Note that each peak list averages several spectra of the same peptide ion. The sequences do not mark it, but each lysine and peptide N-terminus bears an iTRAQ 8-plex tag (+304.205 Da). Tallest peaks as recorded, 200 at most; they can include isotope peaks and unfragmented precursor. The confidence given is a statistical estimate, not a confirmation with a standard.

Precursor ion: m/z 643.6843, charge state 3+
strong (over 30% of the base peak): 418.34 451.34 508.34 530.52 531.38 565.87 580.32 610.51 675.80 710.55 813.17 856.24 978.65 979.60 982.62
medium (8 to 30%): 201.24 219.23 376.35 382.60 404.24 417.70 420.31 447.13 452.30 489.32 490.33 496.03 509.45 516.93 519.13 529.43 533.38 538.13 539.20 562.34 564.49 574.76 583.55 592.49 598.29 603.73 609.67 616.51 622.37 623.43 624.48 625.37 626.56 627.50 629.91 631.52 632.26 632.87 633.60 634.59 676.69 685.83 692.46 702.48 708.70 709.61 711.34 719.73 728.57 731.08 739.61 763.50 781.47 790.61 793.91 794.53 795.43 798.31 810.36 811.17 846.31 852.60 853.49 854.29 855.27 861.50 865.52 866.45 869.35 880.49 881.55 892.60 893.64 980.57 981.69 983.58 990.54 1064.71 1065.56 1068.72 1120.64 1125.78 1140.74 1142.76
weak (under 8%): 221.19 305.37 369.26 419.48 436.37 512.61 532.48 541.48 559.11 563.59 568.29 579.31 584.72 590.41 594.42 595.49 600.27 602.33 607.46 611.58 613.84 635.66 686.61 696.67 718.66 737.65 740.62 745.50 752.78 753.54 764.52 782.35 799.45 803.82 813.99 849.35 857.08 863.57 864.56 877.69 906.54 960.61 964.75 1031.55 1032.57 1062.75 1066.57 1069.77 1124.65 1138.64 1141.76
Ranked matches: {"LATEAAESAASDGK": "fairly high, 90%"}
Mods: only the fixed ones
Calculated monoisotopic mass: 1928.0312 Da
Backbone bonds with an ion: 11 of 13
Residues the ladder does not order: E4-A6
Interpreted peaks: 565.87 [b9-H2O++]; 610.51 [b10++]; 451.34 [y1+]; 508.34 [y2+]; 418.34 [b1+]; 530.52 [b8-H2O++]; 710.55 [y4+]; 623.43 [y3+]; 781.47 [y5+]; 489.32 [b2+]; 990.54 [b7+]; 452.30 [y1+ isotope]; 763.50 [y5-H2O+]; 624.48 [y3+ isotope]; 852.60 [y6+]; 496.03 [b7++]; 861.50 [b6+]; 692.46 [y4-H2O+]; 509.45 [y2+ isotope]; 419.48 [b1+ isotope]; 782.35 [y5+ isotope]; 590.41 [b3+]

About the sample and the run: This sample is of Arabidopsis thaliana origin. Fragmentation type: CID. Expect fragment mass errors of up to 0.5 m/z.